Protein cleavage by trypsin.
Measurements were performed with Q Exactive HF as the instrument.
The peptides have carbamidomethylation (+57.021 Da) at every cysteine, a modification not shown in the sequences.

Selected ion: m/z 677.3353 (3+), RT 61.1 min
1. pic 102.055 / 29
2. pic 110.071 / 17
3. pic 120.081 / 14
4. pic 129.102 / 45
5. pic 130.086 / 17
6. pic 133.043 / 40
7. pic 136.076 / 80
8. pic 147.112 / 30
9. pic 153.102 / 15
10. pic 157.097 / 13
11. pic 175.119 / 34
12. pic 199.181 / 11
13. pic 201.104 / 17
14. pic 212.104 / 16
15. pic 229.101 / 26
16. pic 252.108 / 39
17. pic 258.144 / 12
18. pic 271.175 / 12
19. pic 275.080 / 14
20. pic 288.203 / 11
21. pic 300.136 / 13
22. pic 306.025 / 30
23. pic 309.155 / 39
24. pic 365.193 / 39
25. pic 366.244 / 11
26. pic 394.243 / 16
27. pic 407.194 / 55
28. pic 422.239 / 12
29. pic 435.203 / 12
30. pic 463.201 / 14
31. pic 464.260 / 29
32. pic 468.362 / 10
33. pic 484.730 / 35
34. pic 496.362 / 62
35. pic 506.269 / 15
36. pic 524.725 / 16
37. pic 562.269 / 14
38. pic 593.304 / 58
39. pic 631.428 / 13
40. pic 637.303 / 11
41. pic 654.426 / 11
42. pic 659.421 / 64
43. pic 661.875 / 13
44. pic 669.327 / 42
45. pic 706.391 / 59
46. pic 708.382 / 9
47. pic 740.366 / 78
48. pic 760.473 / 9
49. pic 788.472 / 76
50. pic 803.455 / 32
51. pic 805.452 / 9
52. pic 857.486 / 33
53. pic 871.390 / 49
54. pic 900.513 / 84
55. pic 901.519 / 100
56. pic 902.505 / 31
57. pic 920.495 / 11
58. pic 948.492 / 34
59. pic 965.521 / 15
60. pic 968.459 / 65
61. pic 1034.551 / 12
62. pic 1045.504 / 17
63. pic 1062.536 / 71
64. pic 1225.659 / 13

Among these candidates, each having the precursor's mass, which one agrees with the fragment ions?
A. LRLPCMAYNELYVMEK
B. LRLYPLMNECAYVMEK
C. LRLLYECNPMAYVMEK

The answer is C. Matched b and y ions by option: 4 for A, 5 for B and 13 for C.

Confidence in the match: 99%
Explained peaks: 102.055 = immonium E, 129.102 = y1-H2O, 130.086 = y1-NH3, 133.043 = immonium C(cam), 136.076 = immonium Y, 147.112 = y1, 201.104 = int PM-CO, 212.104 = int NP, 229.101 = int PM, 258.144 = y2-H2O, 275.080 = int CN, 300.136 = int PMA, 366.244 = b3-NH3, 407.194 = y3, 463.201 = int PMAY, 468.362 = a4, 484.730 = y8^2+, 496.362 = b4, 506.269 = y4, 562.269 = int PMAYV, 631.428 = a5, 637.303 = b10-NH3^2+, 659.421 = b5, 669.327 = y5, 740.366 = y6, 760.473 = a6, 788.472 = b6, 871.390 = y7, 920.495 = a7, 948.492 = b7, 968.459 = y8, 1045.504 = b8-NH3, 1062.536 = b8
Looks chimeric with: NHLVEIPPNLPSSLVELR (3+, m/z 676.38): 175.119 = y1, 252.108 = b2, 288.203 = y2, 365.193 = b3, 464.260 = b4, 593.304 = b5, 803.455 = y7, 900.513 = y8